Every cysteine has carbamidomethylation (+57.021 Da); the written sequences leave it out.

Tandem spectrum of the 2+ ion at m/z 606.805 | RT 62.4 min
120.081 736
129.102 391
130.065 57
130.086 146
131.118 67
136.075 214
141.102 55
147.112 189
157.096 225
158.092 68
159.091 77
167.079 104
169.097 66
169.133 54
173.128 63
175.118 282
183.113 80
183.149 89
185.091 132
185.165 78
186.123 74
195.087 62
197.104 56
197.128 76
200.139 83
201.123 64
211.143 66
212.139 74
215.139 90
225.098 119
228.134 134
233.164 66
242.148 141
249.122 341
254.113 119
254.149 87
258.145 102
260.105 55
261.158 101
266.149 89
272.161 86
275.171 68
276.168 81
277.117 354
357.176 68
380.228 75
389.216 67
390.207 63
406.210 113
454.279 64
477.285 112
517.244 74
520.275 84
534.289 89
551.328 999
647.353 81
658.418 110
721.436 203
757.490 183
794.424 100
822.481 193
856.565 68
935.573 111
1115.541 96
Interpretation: PSSFFLQMQK (very high, 99%)
Mods: none; Calculated mass: 1211.6009 Da; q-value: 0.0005; Protein: Cordon-bleu protein-like 1 (Cobll1, Q3UMF0); Protein's organism: Mus musculus; Order not fixed by the main ion series: S3-F4, L6-Q7
Matched peaks: y1 (147.112), y2 (275.171), y3 (406.210), y5 (647.353), y6 (794.424), y9 (1115.541), b2 (185.091), y1-H2O (129.102), y1-NH3 (130.086), y2-NH3 (258.145), y4-NH3 (517.244), b2-H2O (167.079), b3-H2O (254.113), a2 (157.096), int. FLQ (389.216), immonium F (120.081)

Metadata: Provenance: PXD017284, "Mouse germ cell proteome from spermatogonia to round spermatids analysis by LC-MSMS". The sample was taken from Mus musculus. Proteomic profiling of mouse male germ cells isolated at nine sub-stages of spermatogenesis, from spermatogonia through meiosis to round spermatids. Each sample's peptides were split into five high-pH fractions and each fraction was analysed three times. Recorded for this sample: material: male germ cells; fraction: fraction 5. Digestion of the proteins employed trypsin. Instrument = Q Exactive HF; fragmentation = HCD.